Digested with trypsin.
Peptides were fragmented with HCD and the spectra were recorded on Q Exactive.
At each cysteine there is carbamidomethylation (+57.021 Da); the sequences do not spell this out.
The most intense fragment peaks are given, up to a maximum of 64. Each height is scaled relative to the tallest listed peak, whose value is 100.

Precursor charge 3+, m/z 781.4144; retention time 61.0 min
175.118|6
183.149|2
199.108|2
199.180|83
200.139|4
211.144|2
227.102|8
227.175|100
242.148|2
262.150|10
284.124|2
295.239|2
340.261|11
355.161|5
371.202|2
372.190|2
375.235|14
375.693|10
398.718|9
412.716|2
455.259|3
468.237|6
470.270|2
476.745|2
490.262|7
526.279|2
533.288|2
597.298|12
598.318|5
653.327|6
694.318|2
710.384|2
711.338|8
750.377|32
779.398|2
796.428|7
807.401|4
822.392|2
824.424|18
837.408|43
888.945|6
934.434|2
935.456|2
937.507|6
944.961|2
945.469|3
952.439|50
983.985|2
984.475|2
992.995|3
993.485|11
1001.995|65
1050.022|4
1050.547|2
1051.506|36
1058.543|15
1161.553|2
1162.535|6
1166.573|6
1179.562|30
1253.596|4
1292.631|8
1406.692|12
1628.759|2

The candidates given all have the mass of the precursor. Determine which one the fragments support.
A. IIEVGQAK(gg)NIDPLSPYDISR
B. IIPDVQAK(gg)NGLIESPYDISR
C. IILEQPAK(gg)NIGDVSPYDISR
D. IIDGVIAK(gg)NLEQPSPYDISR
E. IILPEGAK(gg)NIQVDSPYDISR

Result: E, IILPEGAK(gg)NIQVDSPYDISR.

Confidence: very high
Fragment matches: 227.175 = b2; 199.180 = a2; 1001.995 = y17++; 952.439 = y8; 837.408 = y7; 1051.506 = y9; 750.377 = y6; 1179.562 = y10; 1058.543 = y18++; 375.235 = y3; 597.298 = int. PEGAK(gg); 1406.692 = y12; 340.261 = b3; 993.485 = y17-NH3++; 262.150 = y2; 375.693 = y6++; 711.338 = int. PEGAK(gg)N; 1292.631 = y11; 227.102 = int. PE; 490.262 = y4; 175.118 = y1; 653.327 = y5; 1162.535 = y10-NH3; 888.945 = y15++; 355.161 = int. PEGA; 1050.022 = y18-NH3++; 455.259 = int. NIQV; 992.995 = y17-H2O++; 945.469 = y16-NH3++ isotope; 284.124 = int. PEG; 1161.553 = y10-H2O; 470.270 = int. K(gg)NI; 934.434 = y8-H2O; 183.149 = int. LP-CO; 199.108 = int. PE-CO; 211.144 = int. LP; 944.961 = y16-NH3++; 371.202 = int. GAK(gg); 242.148 = int. IQ